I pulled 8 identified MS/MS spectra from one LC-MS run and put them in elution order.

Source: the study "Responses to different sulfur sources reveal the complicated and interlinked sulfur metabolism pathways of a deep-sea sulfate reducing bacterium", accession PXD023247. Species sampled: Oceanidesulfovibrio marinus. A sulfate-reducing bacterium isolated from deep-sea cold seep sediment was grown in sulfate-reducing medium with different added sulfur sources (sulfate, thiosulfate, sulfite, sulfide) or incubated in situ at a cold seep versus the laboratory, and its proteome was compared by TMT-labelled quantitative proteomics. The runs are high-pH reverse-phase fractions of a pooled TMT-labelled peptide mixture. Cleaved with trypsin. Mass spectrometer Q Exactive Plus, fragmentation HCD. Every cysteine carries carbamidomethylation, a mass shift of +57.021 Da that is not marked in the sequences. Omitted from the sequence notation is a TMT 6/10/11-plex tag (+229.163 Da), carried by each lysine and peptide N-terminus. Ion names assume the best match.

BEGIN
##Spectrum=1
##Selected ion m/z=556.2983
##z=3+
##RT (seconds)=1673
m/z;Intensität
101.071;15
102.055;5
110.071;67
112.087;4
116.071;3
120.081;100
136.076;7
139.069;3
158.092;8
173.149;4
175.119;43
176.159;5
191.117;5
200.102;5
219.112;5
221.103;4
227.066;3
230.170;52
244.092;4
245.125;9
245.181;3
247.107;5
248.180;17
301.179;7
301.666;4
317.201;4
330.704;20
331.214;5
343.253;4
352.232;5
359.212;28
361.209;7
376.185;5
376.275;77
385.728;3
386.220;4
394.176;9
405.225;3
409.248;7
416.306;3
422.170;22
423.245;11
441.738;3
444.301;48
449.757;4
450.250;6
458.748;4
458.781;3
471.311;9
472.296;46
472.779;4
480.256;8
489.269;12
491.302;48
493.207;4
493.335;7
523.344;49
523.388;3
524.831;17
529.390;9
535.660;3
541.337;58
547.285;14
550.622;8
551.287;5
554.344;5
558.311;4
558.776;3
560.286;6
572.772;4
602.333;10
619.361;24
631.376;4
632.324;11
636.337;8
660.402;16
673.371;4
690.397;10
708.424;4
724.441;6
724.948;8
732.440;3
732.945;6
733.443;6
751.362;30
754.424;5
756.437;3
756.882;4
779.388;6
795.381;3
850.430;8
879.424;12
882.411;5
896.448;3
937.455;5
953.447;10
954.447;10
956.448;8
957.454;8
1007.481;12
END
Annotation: y1 at 376.275, y2 at 523.344, y3 at 660.402, y3++ at 330.704, b1 at 361.209, b2 at 489.269, b3 at 636.337, b4 at 751.362, b5 at 879.424, b6 at 1007.481, b7++ at 572.772, y4-NH3++ at 386.220, y5-NH3++ at 450.250, parent-NH3+++ at 550.622, Imm-Q at 101.071, Imm-H at 110.071, Imm-F at 120.081, tag ion at 230.170
ID: MQFDQQHFK
Est. probability: 0.99
Other contenders: none
Intensity explained: 40% | Backbone bonds with an ion: 8 of 8

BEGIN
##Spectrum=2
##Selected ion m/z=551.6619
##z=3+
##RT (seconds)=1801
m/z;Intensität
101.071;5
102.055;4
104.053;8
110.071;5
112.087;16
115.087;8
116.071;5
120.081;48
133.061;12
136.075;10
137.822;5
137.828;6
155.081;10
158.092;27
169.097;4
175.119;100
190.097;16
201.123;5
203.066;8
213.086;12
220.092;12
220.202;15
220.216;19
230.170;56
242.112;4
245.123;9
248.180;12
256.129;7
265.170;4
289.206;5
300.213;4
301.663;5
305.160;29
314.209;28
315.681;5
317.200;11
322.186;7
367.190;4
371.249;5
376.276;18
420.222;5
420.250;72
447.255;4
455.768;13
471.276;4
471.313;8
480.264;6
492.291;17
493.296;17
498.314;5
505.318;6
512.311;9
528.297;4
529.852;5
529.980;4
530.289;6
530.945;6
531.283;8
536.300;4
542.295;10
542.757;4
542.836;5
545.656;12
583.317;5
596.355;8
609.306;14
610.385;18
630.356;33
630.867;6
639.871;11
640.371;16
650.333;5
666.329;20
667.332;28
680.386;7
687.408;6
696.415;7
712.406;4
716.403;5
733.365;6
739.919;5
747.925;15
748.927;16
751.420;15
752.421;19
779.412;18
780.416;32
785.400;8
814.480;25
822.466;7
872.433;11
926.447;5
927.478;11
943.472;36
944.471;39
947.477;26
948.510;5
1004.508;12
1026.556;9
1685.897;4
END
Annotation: y1 at 175.119, y6 at 630.356, y6++ at 315.681, y8 at 814.480, y10 at 1026.556, b3 at 471.313, b4++ at 314.209, b6++ at 420.250, b7++ at 455.768, b8++ at 512.311, b10++ at 596.355, b11++ at 639.871, b12++ at 696.415, y1-NH3 at 158.092, y2-NH3 at 245.123, y11-NH3++ at 583.317, b4-NH3 at 610.385, b6-NH3 at 822.466, b7-NH3++ at 447.255, b11-H2O++ at 630.867, b12-H2O++ at 687.408, parent-H2O+++ at 545.656, internal PAS at 256.129, Imm-R-NH3 at 112.087, tag ion at 230.170, b11++ isotope at 640.371
ID: AGIRPDAIPASLSR
Est. probability: 0.99
Other contenders: none
Intensity explained: 39% | Backbone bonds with an ion: 9 of 13
Probable co-eluting peptide: SYEGIFR, charge 2, m/z 550.80; its peaks: y2 at 322.186, b2 at 480.264, y4 at 492.291, b3 at 609.306, b4 at 666.329, b5 at 779.412

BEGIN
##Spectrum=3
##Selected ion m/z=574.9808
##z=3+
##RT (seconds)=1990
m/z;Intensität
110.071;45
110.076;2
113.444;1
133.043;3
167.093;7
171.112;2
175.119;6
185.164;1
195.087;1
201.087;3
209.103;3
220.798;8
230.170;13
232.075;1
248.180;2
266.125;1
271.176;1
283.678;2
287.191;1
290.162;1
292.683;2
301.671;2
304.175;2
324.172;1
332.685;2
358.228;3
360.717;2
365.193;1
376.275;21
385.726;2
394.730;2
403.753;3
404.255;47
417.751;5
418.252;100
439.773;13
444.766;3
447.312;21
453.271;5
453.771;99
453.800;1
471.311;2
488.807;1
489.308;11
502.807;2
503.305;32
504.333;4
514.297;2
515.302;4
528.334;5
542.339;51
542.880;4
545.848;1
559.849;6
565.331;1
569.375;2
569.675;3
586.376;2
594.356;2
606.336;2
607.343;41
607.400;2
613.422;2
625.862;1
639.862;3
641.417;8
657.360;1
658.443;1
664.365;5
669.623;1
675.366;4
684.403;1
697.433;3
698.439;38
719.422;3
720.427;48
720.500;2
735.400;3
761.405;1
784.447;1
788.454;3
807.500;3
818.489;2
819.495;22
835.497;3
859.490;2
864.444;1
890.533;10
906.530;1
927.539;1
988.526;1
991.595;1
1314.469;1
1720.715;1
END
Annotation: y1 at 376.275, y2 at 504.333, y3 at 664.365, y3++ at 332.685, y4 at 735.400, y5 at 864.444, b4 at 675.366, b5 at 788.454, b6 at 859.490, b7 at 988.526, y3-NH3++ at 324.172, b4-H2O at 657.360, Imm-C(cam) at 133.043, tag ion at 230.170
ID: ALCTLAEACQK
Est. probability: 0.90
Other contenders: none
Intensity explained: 8% | Backbone bonds with an ion: 7 of 10
Probable co-eluting peptide: QLGLGHAVLCAK, charge 3, m/z 575.68; its peaks: y2 at 447.312, b2 at 471.311, b3 at 528.334, y3 at 607.343, b4 at 641.417, b5 at 698.439, y4 at 720.427, y5 at 819.495, b6 at 835.497, y6 at 890.533, b7 at 906.530

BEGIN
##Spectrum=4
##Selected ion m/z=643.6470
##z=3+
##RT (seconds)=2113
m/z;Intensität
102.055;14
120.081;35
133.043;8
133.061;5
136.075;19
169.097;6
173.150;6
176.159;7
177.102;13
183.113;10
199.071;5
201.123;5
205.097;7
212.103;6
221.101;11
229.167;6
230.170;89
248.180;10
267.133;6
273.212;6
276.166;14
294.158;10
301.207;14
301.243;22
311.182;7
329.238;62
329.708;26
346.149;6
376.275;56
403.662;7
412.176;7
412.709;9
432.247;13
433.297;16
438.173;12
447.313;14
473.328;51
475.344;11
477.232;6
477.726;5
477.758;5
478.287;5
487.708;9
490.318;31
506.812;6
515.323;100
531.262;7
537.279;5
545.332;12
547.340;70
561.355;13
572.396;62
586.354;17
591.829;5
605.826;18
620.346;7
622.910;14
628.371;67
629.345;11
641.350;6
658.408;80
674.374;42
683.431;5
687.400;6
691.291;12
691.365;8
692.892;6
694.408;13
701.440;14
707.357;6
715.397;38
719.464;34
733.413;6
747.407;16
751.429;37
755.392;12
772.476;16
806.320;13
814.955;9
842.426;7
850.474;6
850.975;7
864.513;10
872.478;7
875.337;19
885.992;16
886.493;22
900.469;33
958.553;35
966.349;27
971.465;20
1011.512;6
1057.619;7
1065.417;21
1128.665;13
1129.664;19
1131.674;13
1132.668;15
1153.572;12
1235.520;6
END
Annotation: y1 at 376.275, y2 at 433.297, y3 at 490.318, y4 at 547.340, y5 at 694.408, y6 at 751.429, y7 at 864.513, b3 at 531.262, b4 at 691.291, b5 at 806.320, b6 at 966.349, b7 at 1065.417, b9 at 1235.520, Imm-E at 102.055, Imm-F at 120.081, Imm-C(cam) at 133.043, tag ion at 230.170
ID: DEGCDCVLGFGGGK
Est. probability: 0.99
Other contenders: none
Intensity explained: 26% | Backbone bonds with an ion: 11 of 13
Probable co-eluting peptide: VWAEPVK, charge 2, m/z 643.90; its peaks: y2 at 475.344, y3 at 572.396, b3 at 586.354, y4 at 701.440, b4 at 715.397, y5 at 772.476, y6 at 958.553

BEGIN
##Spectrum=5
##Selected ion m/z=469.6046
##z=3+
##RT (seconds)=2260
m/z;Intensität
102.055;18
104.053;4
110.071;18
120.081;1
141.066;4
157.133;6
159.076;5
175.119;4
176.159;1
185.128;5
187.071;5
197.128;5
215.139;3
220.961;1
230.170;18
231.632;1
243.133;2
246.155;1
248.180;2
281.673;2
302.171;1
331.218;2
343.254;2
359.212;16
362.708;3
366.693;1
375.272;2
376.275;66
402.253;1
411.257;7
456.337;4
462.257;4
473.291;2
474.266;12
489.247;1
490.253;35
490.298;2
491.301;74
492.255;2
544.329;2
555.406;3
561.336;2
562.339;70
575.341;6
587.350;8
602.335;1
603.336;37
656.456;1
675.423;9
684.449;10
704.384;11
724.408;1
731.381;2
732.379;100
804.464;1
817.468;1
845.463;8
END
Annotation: y1 at 376.275, y2 at 491.301, y2++ at 246.155, y3 at 562.339, y3++ at 281.673, y4 at 675.423, y5 at 804.464, b1 at 359.212, b2 at 490.253, b3 at 603.336, b4 at 732.379, b5 at 845.463, y2-H2O at 473.291, y3-H2O at 544.329, a1 at 331.218, a2 at 462.257, a3 at 575.341, a4 at 704.384, a5 at 817.468, internal IA-CO at 157.133, internal AD-CO at 159.076, internal IA at 185.128, internal AD at 187.071, internal LE-CO at 215.139, internal LE at 243.133, Imm-E at 102.055, Imm-M at 104.053, tag ion at 230.170
ID: EMLEIADK
Est. probability: 0.99
Other contenders: none
Intensity explained: 83% | Backbone bonds with an ion: 7 of 7
Probable co-eluting peptide: LLVEHLGIER, charge 3, m/z 469.96; its peaks: y1 at 175.119, b2 at 456.337, y4 at 474.266, b3 at 555.406, y5 at 587.350, b4 at 684.449, y6 at 724.408

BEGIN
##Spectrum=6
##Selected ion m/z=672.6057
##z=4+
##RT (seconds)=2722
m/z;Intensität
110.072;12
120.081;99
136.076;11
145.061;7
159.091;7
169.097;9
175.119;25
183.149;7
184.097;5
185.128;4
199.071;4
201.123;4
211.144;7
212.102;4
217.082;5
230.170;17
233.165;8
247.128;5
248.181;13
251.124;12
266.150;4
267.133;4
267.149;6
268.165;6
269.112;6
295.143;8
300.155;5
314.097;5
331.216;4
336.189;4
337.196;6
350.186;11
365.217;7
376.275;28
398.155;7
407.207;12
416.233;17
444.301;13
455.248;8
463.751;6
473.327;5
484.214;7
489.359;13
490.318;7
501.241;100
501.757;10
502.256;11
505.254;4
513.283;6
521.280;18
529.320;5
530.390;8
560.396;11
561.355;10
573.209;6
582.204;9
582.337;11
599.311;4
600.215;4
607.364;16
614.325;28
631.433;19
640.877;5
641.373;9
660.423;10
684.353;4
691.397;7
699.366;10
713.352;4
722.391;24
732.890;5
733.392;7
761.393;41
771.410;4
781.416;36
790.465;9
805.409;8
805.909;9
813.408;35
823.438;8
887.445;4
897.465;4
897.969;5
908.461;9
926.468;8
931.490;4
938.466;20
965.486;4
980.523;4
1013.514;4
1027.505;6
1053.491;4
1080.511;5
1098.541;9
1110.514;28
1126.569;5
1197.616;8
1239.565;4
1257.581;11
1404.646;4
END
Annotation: y1 at 175.119, y4 at 505.254, y6 at 713.352, y9 at 926.468, y10 at 1027.505, y11 at 1098.541, y12 at 1197.616, y12++ at 599.311, y15++ at 732.890, y16++ at 781.416, y16+++ at 521.280, b2 at 416.233, b3 at 513.283, b4 at 699.366, b5 at 813.408, b8 at 1126.569, internal PPA at 266.150, internal PAV at 268.165, internal PPAV at 365.217, Imm-H at 110.072, Imm-W at 159.091, tag ion at 230.170, y15++ isotope at 733.392
ID: DAPWNIAEPPAVVATGGVAHAVCR
Est. probability: 0.99
Other contenders: none
Intensity explained: 23% | Backbone bonds with an ion: 13 of 23

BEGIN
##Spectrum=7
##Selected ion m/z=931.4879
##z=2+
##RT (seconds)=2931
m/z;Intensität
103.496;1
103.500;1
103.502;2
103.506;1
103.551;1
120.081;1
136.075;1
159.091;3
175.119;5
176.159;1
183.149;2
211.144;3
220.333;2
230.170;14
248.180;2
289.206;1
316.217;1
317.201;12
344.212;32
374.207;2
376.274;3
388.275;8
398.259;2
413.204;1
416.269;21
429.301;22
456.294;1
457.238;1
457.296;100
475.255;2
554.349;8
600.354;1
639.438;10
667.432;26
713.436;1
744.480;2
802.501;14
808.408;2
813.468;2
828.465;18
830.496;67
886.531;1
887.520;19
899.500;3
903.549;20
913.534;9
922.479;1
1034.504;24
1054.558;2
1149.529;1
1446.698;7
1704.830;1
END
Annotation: y1 at 175.119, y6 at 808.408, y8 at 1034.504, y9 at 1149.529, y12 at 1446.698, b1 at 317.201, b2 at 416.269, b4 at 600.354, b5 at 713.436, b6 at 828.465, b8 at 1054.558, b2-H2O at 398.259, a1 at 289.206, a2 at 388.275, parent-H2O++ at 922.479, internal PSLD at 413.204, Imm-F at 120.081, Imm-W at 159.091, tag ion at 230.170
ID: SVPSLDPEWFTQAR
Est. probability: 0.99
Other contenders: none
Intensity explained: 26% | Backbone bonds with an ion: 7 of 13

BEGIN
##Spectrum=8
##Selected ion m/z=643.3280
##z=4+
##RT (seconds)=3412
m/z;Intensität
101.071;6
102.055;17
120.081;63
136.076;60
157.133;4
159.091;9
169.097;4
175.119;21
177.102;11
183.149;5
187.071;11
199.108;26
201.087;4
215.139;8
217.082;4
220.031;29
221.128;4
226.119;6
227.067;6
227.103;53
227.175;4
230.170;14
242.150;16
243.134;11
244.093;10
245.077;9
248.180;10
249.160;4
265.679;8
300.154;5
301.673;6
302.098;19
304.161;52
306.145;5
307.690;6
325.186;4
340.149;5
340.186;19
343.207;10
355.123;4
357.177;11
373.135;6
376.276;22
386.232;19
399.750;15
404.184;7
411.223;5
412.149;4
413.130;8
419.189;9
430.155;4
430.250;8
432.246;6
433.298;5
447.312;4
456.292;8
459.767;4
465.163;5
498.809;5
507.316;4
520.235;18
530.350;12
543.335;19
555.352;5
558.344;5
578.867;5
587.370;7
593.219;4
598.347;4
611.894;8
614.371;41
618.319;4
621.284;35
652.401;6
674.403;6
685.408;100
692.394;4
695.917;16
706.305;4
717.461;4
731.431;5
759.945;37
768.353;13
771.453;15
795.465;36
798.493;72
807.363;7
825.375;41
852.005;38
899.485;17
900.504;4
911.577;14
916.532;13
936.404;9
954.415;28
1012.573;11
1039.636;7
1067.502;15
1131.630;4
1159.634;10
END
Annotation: y1 at 175.119, y2 at 304.161, y3 at 419.189, y4 at 520.235, y5 at 621.284, y6 at 768.353, y7 at 825.375, y8 at 954.415, y9 at 1067.502, b2 at 430.250, b3 at 543.335, b4 at 614.371, b5 at 685.408, b6 at 798.493, b7 at 911.577, b8 at 1039.636, y7-H2O at 807.363, y7-H2O++ at 404.184, y8-H2O at 936.404, internal EG at 187.071, internal IE-CO at 215.139, internal TD at 217.082, internal DE-H2O at 227.067, internal IL at 227.175, internal LQ at 242.150, internal IE at 243.134, internal QD at 244.093, internal DE at 245.077, internal IEG at 300.154, internal DEG at 302.098, internal GFT at 306.145, internal QDE-H2O at 355.123, internal LQD at 357.177, internal QDE at 373.135, internal QDEG at 430.155, internal DEGY at 465.163, Imm-Q at 101.071, Imm-E at 102.055, Imm-F at 120.081, Imm-Y at 136.076, tag ion at 230.170
ID: EAIAAILQDEGYIEGFTTDER
Est. probability: 0.99
Other contenders: none
Intensity explained: 57% | Backbone bonds with an ion: 16 of 20